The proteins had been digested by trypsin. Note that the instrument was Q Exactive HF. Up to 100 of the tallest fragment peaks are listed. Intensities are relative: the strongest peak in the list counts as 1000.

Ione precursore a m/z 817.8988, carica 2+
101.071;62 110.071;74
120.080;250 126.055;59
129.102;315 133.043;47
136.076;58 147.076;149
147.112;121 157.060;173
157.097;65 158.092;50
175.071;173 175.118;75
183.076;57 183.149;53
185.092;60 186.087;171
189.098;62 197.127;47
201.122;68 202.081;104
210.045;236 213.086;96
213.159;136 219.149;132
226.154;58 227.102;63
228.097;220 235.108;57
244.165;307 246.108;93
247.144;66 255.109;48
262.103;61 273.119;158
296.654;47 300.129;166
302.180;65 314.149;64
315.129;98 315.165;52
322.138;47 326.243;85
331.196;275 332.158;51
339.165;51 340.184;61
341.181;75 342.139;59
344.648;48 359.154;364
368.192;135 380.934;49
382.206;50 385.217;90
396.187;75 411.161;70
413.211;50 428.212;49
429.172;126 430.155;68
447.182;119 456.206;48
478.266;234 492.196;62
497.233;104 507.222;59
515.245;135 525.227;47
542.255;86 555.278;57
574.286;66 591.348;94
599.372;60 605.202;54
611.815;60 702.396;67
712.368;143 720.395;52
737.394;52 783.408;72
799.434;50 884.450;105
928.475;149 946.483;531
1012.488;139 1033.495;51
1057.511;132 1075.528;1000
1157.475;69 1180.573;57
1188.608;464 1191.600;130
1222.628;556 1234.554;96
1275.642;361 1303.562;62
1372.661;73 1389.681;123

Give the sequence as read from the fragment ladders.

At charge 2+, a precursor m/z of 817.8988 gives a neutral mass of 1633.783 Da.

Reading from the C-terminal end, the y series starts at water plus a proton (19.018):
y1 147.112: +128.094 = K
y2 244.165: +97.053 = P
y3 331.196: +87.031 = S
y4 478.266: +147.070 = F
y5 591.348: +113.082 = L/I
y6 720.395: +129.047 = E
y8 946.483: +226.088 = a mass that would fit E + P
y9 1075.528: +129.045 = E
y10 1188.608: +113.080 = L/I
y11 1275.642: +87.034 = S
y12 1389.681: +114.039 = N
Last y ion to MH+: 245.11 = an unread stretch

b series read N-terminus first; origin at a proton (1.007):
b2 175.071: +174.064 = a mass that would fit S + S
b3 246.108: +71.037 = A
b5 447.182: +201.074 = a mass that would fit N + S

The steps fix (174.064 Da)ANSLE(226.088 Da)ELFSPK, where a mass stands for residues that they leave open. Read L as L or I.

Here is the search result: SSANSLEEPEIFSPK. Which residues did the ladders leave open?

SS weighs 174.064, for the gap of 174.064.
EP weighs 226.095, for the gap of 226.088.
Its calculated mass is 1633.784 Da, and the precursor gives 1633.783.

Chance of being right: 99%
Peak annotations: 147.112 is y1 | 244.165 is y2 | 331.196 is y3 | 478.266 is y4 | 591.348 is y5 | 720.395 is y6 | 946.483 is y8 | 1075.528 is y9 | 1188.608 is y10 | 1275.642 is y11 | 1389.681 is y12 | 175.071 is b2 | 246.108 is b3 | 447.182 is b5 | 129.102 is y1-H2O | 226.154 is y2-H2O | 799.434 is y7-H2O | 928.475 is y8-H2O | 1057.511 is y9-H2O | 1372.661 is y12-NH3 | 157.060 is b2-H2O | 228.097 is b3-H2O | 342.139 is b4-H2O | 429.172 is b5-H2O | 430.155 is b5-NH3 | 542.255 is b6-H2O | 147.076 is a2 | 157.097 is SP-CO internal | 158.092 is AN-CO internal | 185.092 is SP internal | 186.087 is AN internal | 201.122 is SL internal | 202.081 is NS internal | 227.102 is EP internal | 235.108 is FS internal | 255.109 is SAN-H2O internal | 273.119 is SAN internal | 314.149 is FSP-H2O internal | 315.165 is NSL internal | 332.158 is FSP internal | 340.184 is PEI internal | 574.286 is PEIFS internal | 120.080 is imm. F
Another precursor seems to contribute: GGGQLPLGGTELTSGYK (2+, m/z 817.92): 300.129 is b4 | 413.211 is b5 | 555.278 is y5 | 737.394 is b9 | 1012.488 is y10 | 1222.628 is y12